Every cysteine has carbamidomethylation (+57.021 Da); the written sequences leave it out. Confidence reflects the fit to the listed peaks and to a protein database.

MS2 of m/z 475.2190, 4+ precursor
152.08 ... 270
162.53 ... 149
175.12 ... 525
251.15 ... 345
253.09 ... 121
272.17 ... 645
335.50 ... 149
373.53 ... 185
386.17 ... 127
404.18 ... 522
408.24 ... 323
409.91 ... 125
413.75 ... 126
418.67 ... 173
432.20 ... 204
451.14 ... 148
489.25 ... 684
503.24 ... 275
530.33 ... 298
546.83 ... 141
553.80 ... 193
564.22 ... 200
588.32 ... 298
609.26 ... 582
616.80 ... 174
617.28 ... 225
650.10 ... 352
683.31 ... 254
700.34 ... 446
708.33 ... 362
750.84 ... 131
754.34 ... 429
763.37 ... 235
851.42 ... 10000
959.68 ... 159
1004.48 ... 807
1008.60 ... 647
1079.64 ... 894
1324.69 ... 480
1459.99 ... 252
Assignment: KPCS[Phospho]LDIHLHNACPR (0.99)
Monoisotopic mass: 1896.8488 Da
Precursor error: -1.0 ppm
Share of listed intensity explained: 16%
Backbone bonds with an ion: 8 of 14
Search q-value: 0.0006
Measured neutral mass: 1896.847 Da
Peaks accounted for: 175.12 = y1 | 272.17 = y2 | 335.50 = y8+++ | 432.20 = y3 | 503.24 = y4 | 616.80 = y10++ | 617.28 = y5 | 683.31 = b6-H3PO4 | 754.34 = y6 | 1004.48 = y8

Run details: In terms of species, the sample is from Carassius carassius. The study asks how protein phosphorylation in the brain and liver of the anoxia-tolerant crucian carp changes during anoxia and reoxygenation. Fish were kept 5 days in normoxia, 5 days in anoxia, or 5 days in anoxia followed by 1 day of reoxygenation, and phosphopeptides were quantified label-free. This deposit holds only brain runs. Sample details: material: brain; extract: phosphopeptides (TiO2 enrichment). enzyme=trypsin. MS instrument: Q Exactive.